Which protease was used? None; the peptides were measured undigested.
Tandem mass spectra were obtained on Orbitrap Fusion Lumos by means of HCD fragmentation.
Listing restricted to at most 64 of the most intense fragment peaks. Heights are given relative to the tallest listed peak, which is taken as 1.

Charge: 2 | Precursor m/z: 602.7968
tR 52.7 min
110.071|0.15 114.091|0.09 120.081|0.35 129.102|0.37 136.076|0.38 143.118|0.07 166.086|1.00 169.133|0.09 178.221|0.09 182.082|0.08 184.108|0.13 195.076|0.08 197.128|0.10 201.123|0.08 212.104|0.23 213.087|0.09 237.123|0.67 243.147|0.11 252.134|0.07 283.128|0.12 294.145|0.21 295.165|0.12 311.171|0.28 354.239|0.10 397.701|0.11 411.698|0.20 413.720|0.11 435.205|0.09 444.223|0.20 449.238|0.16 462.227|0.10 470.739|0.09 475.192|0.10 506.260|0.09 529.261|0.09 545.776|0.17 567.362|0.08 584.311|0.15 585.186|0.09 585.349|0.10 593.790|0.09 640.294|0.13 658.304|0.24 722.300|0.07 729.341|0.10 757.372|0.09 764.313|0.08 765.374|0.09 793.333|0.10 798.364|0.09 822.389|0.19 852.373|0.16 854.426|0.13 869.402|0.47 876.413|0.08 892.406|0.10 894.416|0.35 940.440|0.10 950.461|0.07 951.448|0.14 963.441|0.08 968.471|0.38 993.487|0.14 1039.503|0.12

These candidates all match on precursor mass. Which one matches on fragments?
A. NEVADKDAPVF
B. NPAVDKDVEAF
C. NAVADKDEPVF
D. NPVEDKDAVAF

Which one? D, NPVEDKDAVAF.

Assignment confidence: confident
Fragment ions:
120.081  Imm-F
166.086  y1
169.133  internal PV-CO
184.108  a2
195.076  b2-NH3
197.128  internal PV
212.104  b2
237.123  y2
294.145  b3-NH3
311.171  b3
435.205  b8^2+
545.776  y10^2+
593.790  parent-H2O^2+
765.374  y7
798.364  b7
852.373  b8-NH3
869.402  b8
876.413  y8-H2O
894.416  y8
950.461  b9-H2O
951.448  b9-NH3
968.471  b9
993.487  y9
1039.503  b10